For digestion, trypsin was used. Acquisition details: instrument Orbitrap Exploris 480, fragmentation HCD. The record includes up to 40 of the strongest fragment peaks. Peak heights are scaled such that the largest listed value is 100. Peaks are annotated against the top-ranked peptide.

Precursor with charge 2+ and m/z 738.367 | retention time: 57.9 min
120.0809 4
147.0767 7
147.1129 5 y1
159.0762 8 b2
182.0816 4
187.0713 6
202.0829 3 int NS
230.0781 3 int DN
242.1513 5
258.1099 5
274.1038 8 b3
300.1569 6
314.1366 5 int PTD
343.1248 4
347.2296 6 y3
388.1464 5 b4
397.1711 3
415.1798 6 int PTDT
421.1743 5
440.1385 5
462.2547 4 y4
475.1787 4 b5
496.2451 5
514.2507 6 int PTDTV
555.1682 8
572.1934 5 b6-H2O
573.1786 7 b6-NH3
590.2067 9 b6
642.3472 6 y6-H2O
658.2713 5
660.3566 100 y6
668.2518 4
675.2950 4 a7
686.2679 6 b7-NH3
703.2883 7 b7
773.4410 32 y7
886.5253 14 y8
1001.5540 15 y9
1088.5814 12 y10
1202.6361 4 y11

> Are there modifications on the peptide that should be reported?
No reportable modification.

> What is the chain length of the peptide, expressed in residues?
Length: 14 residues.

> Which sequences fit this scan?
1. TGDNSDIIPTDTVK 0.99